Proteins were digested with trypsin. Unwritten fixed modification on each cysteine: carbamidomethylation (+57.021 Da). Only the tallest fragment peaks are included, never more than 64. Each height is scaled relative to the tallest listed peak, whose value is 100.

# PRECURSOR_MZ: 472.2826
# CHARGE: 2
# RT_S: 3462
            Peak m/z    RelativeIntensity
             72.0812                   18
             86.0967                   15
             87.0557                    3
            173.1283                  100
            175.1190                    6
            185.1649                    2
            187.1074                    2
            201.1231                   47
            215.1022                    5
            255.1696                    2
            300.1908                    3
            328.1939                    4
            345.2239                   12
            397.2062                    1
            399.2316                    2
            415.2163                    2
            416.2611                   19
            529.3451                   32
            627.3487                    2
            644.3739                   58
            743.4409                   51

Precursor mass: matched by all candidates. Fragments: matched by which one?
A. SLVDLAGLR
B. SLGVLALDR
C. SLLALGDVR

A fits best. The b and y ions that match come to 9 for A, 3 for B and 3 for C.

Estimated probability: 99%
Matched peaks: 72.0812 -> imm(V), 86.0967 -> imm(L/I), 173.1283 -> a2, 175.1190 -> y1, 187.1074 -> internal VD-CO, 201.1231 -> b2, 215.1022 -> internal VD, 300.1908 -> b3, 328.1939 -> y3-NH3, 345.2239 -> y3, 397.2062 -> b4-H2O, 399.2316 -> y4-NH3, 415.2163 -> b4, 416.2611 -> y4, 529.3451 -> y5, 627.3487 -> y6-NH3, 644.3739 -> y6, 743.4409 -> y7